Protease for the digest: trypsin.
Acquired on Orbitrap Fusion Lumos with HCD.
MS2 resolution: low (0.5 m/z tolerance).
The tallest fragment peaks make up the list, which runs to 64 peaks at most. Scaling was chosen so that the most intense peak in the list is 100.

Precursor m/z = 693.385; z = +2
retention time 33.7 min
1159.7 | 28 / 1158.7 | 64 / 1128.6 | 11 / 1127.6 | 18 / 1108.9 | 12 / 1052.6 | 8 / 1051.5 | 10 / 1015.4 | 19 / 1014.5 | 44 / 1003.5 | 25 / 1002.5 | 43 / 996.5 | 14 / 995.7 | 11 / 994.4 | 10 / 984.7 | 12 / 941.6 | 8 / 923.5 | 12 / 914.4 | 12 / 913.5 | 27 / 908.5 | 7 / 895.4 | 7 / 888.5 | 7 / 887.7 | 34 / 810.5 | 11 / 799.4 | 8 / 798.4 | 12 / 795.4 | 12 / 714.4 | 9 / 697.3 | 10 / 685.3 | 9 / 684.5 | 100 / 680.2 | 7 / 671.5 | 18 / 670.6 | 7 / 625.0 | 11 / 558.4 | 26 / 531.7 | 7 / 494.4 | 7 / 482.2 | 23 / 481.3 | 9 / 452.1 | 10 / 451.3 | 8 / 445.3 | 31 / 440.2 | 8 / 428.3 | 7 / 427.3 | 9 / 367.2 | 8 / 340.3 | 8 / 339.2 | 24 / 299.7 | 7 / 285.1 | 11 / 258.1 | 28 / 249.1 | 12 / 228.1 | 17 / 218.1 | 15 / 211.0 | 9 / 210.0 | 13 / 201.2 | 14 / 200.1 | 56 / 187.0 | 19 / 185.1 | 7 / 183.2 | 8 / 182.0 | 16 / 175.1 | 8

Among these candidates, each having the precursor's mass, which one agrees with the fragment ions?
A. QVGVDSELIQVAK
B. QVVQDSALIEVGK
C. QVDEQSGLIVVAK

Best fit: A

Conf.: 0.99
What each peak is:
200.1 a2
218.1 y2
228.1 b2
285.1 b3
367.2 b4-NH3
427.3 y4-H2O
445.3 y4
481.3 b5-H2O
482.2 b5-NH3
558.4 y5
671.5 y6
684.5 precursor-H2O++
697.3 b7-H2O
810.5 b8-H2O
887.7 y8
888.5 y8 M+1
913.5 a9
923.5 b9-H2O
941.6 b9
1002.5 y9
1003.5 y9 M+1
1051.5 b10-H2O
1158.7 y11
1159.7 y11 M+1